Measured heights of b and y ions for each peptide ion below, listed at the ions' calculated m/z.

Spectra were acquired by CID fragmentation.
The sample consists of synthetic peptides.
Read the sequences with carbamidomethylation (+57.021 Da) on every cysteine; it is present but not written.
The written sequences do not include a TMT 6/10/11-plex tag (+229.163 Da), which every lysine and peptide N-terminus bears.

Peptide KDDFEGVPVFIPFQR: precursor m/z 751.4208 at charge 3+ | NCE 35
1003.5724 / 100 y8; 625.3451 / 78 b7 2+; 575.8109 / 63 b6 2+; 547.2987 / 46 y4; 409.2446 / 44 b3 2+; 807.4512 / 28 y6; 660.3828 / 21 y5; 1249.6829 / 19 b7; 796.9399 / 15 b10 2+; 723.4056 / 14 b9 2+;
351.7312 / 13 b2 2+; 853.4819 / 10 b11 2+; 1435.7732 / 9 y12; 502.2898 / 7 y8 2+; 718.3903 / 7 y12 2+; 906.5196 / 7 y7; 1159.6622 / 7 y10; 673.8715 / 5 b8 2+; 1150.6145 / 5 b6; 482.7788 / 4 b4 2+;
1039.5718 / 3 b14 2+; 1550.8002 / 3 y13; 303.1775 / 2 y2; 702.4550 / 2 b2; 817.4820 / 2 b3; 1093.5930 / 2 b5; 1102.6407 / 2 y9; 587.4281 / 1 b1; 1288.7048 / 1 y11

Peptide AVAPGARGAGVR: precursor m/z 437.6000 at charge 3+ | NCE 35
568.8405 / 100 b11 2+; 471.3128 / 52 b3; 519.3063 / 51 b10 2+; 459.2674 / 36 y5; 420.7436 / 31 y9 2+; 400.2757 / 28 b2; 175.1190 / 26 y1; 426.7663 / 21 b7 2+; 505.7963 / 16 y11 2+; 625.3871 / 15 b5;
230.1373 / 12 y5 2+; 402.2459 / 12 y4; 301.2073 / 9 b1; 331.2088 / 8 y3; 456.2621 / 8 y10 2+; 372.2172 / 6 y8 2+; 696.4242 / 6 b6; 201.6266 / 4 y4 2+; 490.7956 / 4 b9 2+; 343.7065 / 3 y7 2+;
455.2770 / 3 b8 2+; 274.1874 / 2 y2; 308.1879 / 2 y6 2+; 615.3685 / 1 y6; 840.4799 / 1 y9; 980.5839 / 1 b9; 1037.6053 / 1 b10

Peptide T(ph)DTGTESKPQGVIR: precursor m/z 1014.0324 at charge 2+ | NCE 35
669.4042 / 100 y6; 1501.8535 / 70 y12; 751.4304 / 60 y12 2+; 808.9439 / 60 y13 2+; 1113.6942 / 60 y8; 526.2112 / 45 b2; 914.3705 / 30 b6; 926.9765 / 28 b13 2+; 1242.7367 / 27 y9; 1358.6605 / 25 b8;
1616.8805 / 24 y13; 1026.6621 / 22 y7; 1400.8059 / 22 y11; 411.1842 / 15 b1; 792.3896 / 13 b10 2+; 1852.9458 / 13 b13; 444.2929 / 11 y4; 700.9066 / 8 y11 2+; 785.3280 / 8 b5; 870.4345 / 8 b12 2+;
557.3507 / 7 y8 2+; 1583.7719 / 6 b10; 627.2589 / 5 b3; 1739.8617 / 5 b12; 572.3515 / 3 y5; 621.8720 / 3 y9 2+; 1343.7844 / 3 y10; 387.2714 / 2 y3; 684.2803 / 2 b4; 820.9003 / 2 b11 2+;
672.3959 / 1 y10 2+; 679.8339 / 1 b8 2+

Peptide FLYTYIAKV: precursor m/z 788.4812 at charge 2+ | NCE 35
729.9417 / 100 b8 2+; 1086.6396 / 43 y7; 923.5764 / 36 y6; 490.3227 / 30 b2; 546.3813 / 30 y3; 653.3860 / 30 b3; 377.2386 / 29 b1; 1199.7238 / 28 y8; 659.4653 / 25 y4; 822.5287 / 24 y5;
1030.5811 / 24 b6; 754.4337 / 21 b4; 917.4970 / 20 b5; 475.3441 / 16 y2; 1101.6182 / 15 b7; 462.2918 / 6 y6 2+

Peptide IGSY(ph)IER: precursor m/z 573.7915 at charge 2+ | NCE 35
972.4641 / 100 b6; 804.3287 / 91 y6; 843.4215 / 42 b5; 343.2543 / 33 b1; 175.1190 / 25 y1; 730.3374 / 20 b4; 487.3078 / 17 b3; 400.2757 / 15 b2; 747.3073 / 12 y5; 402.6680 / 9 y6 2+;
417.2456 / 6 y3; 660.2753 / 5 y4; 304.1616 / 4 y2; 374.1573 / 2 y5 2+

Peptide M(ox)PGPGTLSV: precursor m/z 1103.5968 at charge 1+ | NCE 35
727.3985 / 100 y8; 899.4858 / 16 b7; 986.5178 / 12 b8; 573.3243 / 7 y6; 377.2056 / 6 b1; 786.4017 / 6 b6; 531.2798 / 3 b3; 628.3326 / 2 b4; 630.3457 / 1 y7; 685.3541 / 1 b5

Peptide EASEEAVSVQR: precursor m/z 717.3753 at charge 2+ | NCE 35
775.3671 / 100 b5; 846.4042 / 88 b6; 1075.5378 / 87 y10; 945.4727 / 86 b7; 659.3835 / 84 y6; 646.3245 / 57 b4; 788.4261 / 55 y7; 359.2128 / 51 b1; 1004.5007 / 50 y9; 1032.5046 / 36 b8;
1259.6317 / 33 b10; 489.2780 / 30 y4; 917.4687 / 30 y8; 430.2499 / 27 b2; 517.2819 / 25 b3; 588.3464 / 17 y5; 402.2459 / 14 y3; 1131.5731 / 9 b9; 303.1775 / 5 y2; 330.1954 / 2 y6 2+

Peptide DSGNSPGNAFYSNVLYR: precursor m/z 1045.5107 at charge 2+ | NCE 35
1400.6957 / 100 y12; 690.3256 / 50 b5; 603.2936 / 34 b4; 1745.8242 / 31 y16; 1487.7278 / 27 y13; 914.4730 / 24 y7; 1176.5483 / 24 b10; 1061.5415 / 23 y8; 958.4427 / 22 b8; 345.1971 / 20 b1;
751.4097 / 19 y6; 1132.5786 / 19 y9; 1339.6116 / 18 b11; 1029.4799 / 17 b9; 1303.6429 / 12 y11; 1639.7550 / 12 b14; 1915.9023 / 11 b16; 1658.7921 / 10 y15; 489.2506 / 9 b3; 1246.6215 / 9 y10;
1540.6865 / 9 b13; 1752.8390 / 9 b15; 432.2292 / 8 b2; 451.2664 / 7 y3; 664.3777 / 7 y5; 844.3998 / 7 b7; 550.3348 / 6 y4; 1601.7706 / 6 y14; 1426.6437 / 5 b12; 338.1823 / 3 y2;
700.8515 / 2 y12 2+; 787.3784 / 2 b6; 873.4157 / 2 y16 2+; 801.3890 / 1 y14 2+